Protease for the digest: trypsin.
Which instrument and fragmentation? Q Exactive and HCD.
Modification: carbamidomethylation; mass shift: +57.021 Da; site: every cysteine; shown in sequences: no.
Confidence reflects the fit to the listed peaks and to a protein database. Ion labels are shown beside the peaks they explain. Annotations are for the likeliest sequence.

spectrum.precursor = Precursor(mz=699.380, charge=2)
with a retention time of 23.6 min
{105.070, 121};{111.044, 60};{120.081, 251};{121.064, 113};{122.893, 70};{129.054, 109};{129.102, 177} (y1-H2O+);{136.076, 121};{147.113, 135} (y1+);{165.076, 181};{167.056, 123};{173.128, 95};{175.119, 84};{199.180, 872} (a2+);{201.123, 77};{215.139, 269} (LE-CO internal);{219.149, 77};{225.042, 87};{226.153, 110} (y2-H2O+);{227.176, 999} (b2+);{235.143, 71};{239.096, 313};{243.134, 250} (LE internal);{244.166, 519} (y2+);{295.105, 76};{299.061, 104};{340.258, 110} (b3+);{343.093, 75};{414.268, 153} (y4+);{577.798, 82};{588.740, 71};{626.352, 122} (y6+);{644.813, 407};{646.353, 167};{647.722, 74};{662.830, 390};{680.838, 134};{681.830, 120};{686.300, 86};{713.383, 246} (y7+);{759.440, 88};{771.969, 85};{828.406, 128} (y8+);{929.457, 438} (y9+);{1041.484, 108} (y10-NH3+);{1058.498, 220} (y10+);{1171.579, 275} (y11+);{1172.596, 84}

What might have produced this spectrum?
LLLETDSPDGLPK
Confidence: 0.99

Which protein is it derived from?
T21P5.8 protein (At3g03500, Q9SRQ4, Arabidopsis thaliana), residues 201 to 213; number of other genes with the same peptide: 1.